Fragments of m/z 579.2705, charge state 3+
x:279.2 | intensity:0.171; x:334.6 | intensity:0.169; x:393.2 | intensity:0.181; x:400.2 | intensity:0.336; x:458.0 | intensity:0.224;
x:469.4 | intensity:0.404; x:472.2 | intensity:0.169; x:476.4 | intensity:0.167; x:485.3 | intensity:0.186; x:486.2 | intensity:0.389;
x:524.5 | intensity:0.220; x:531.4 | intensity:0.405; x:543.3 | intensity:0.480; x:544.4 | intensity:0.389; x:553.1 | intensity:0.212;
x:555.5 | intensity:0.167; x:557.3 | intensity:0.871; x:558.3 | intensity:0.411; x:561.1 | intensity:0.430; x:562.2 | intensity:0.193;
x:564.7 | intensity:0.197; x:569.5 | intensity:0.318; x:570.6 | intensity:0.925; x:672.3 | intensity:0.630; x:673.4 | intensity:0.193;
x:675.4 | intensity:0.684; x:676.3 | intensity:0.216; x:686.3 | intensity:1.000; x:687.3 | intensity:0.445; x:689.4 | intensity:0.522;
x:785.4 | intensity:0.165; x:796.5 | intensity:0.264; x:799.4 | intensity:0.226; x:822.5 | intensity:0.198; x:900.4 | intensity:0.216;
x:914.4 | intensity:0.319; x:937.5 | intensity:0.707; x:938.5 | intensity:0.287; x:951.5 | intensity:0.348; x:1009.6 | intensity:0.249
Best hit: TRASC[Carbamidomethyl]VFDIEAC[Propionamide]HR (confidence 0.40)
Ion assignments:
x:279.2 | intensity:0.171 | ann:y4^2+; x:334.6 | intensity:0.169 | ann:unassigned; x:393.2 | intensity:0.181 | ann:unassigned; x:400.2 | intensity:0.336 | ann:y6^2+; x:458.0 | intensity:0.224 | ann:y7^2+;
x:469.4 | intensity:0.404 | ann:b8^2+; x:472.2 | intensity:0.169 | ann:unassigned; x:476.4 | intensity:0.167 | ann:unassigned; x:485.3 | intensity:0.186 | ann:unassigned; x:486.2 | intensity:0.389 | ann:y3;
x:524.5 | intensity:0.220 | ann:unassigned; x:531.4 | intensity:0.405 | ann:y8^2+; x:543.3 | intensity:0.480 | ann:unassigned; x:544.4 | intensity:0.389 | ann:unassigned; x:553.1 | intensity:0.212 | ann:unassigned;
x:555.5 | intensity:0.167 | ann:unassigned; x:557.3 | intensity:0.871 | ann:y4; x:558.3 | intensity:0.411 | ann:y4 isotope; x:561.1 | intensity:0.430 | ann:unassigned; x:562.2 | intensity:0.193 | ann:unassigned;
x:564.7 | intensity:0.197 | ann:unassigned; x:569.5 | intensity:0.318 | ann:unassigned; x:570.6 | intensity:0.925 | ann:unassigned; x:672.3 | intensity:0.630 | ann:unassigned; x:673.4 | intensity:0.193 | ann:unassigned;
x:675.4 | intensity:0.684 | ann:b6; x:676.3 | intensity:0.216 | ann:b6 isotope; x:686.3 | intensity:1.000 | ann:y5; x:687.3 | intensity:0.445 | ann:y5 isotope; x:689.4 | intensity:0.522 | ann:unassigned;
x:785.4 | intensity:0.165 | ann:unassigned; x:796.5 | intensity:0.264 | ann:unassigned; x:799.4 | intensity:0.226 | ann:y6; x:822.5 | intensity:0.198 | ann:b7; x:900.4 | intensity:0.216 | ann:unassigned;
x:914.4 | intensity:0.319 | ann:y7; x:937.5 | intensity:0.707 | ann:b8; x:938.5 | intensity:0.287 | ann:b8 isotope; x:951.5 | intensity:0.348 | ann:unassigned; x:1009.6 | intensity:0.249 | ann:unassigned

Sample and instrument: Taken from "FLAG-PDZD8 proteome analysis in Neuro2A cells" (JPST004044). Species of origin: Mus musculus. Experimental condition: strain: Neuro2A; material: cells; extract: FLAG immunoprecipitate. Enzyme used for proteolysis: trypsin. Spectra were acquired on LTQ Orbitrap. Expect fragment mass errors of up to 0.5 m/z.